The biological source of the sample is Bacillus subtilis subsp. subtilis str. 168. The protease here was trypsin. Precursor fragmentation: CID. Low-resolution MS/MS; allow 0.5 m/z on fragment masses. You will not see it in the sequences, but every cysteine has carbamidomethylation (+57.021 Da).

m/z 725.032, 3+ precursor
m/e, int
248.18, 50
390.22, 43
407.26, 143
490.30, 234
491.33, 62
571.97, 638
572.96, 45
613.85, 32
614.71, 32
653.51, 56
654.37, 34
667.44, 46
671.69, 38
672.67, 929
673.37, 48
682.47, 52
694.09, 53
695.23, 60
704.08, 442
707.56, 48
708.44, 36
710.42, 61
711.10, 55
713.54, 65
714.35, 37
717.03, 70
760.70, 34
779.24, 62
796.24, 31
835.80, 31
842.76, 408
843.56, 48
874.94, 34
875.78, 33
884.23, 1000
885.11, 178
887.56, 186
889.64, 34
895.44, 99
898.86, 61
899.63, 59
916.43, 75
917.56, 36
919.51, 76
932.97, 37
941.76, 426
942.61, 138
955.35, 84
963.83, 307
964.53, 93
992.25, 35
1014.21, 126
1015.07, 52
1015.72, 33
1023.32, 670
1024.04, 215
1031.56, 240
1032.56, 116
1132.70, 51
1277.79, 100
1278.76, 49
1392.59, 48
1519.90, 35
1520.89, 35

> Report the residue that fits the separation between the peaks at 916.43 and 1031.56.
Observed 115.13, residue mass 115.03, matched to aspartate (D).

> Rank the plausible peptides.
KYDPLAVEDSRFFDIETK
Confidence in the match: almost certain

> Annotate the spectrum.
248.18 is y2 | 390.22 is b3-NH3 | 407.26 is b3 | 490.30 is y4 | 491.33 is y4 isotope | 571.97 is y9^2 | 694.09 is y11^2 | 779.24 is y13^2 | 835.80 is y14^2 | 842.76 is b14^2 | 884.23 is y15^2 | 916.43 is b8 | 917.56 is b8 isotope | 941.76 is y16^2 | 955.35 is b16-NH3^2 | 963.83 is b16^2 | 1014.21 is b17^2 or y17-H2O^2 | 1023.32 is y17^2 | 1031.56 is b9 | 1032.56 is b9 isotope

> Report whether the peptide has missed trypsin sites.
Missed cleavage count: 2; located after K1 and R11.